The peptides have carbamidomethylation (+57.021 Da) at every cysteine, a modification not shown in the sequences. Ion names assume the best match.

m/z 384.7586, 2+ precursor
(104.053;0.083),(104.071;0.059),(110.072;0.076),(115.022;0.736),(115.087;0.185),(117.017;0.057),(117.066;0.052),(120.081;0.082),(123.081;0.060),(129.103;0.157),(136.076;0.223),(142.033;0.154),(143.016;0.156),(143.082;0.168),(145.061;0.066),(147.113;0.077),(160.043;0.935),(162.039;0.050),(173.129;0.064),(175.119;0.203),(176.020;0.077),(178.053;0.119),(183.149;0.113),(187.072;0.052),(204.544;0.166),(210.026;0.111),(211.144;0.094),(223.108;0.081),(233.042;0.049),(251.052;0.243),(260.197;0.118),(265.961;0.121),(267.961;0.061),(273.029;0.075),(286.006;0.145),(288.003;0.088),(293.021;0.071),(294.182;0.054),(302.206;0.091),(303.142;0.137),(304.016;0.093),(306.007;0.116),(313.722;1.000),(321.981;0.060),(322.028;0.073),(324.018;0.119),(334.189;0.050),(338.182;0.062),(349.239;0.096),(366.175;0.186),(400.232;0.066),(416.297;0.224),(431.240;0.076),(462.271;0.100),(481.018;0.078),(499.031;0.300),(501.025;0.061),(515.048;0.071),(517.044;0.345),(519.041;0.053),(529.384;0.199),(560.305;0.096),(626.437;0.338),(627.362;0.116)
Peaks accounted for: a_2+ = 115.087, y_1-H2O+ = 129.103, b_2+ = 143.082, y_1+ = 147.113, y_5++ = 313.722, y_6++ = 349.239, y_3+ = 416.297, y_4+ = 529.384, y_5+ = 626.437
Leading candidate: AAPLLRK - near certain
Chemical formula: C35H65N11O8; Mass error: +1.2 ppm; Intensity explained: 25%; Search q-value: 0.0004; Taxon: Homo sapiens; Neutral mass: 767.503 Da

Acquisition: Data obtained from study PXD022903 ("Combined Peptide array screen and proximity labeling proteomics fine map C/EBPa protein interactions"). Organism(s): Homo sapiens. Recorded for this sample: strain: NB4; material: cells; extract: neutravidin pulldown of biotinylated proteins; method: BioID, label-free DDA, Q Exactive HF-X. Cleaved with trypsin. Method used for fragmentation: HCD.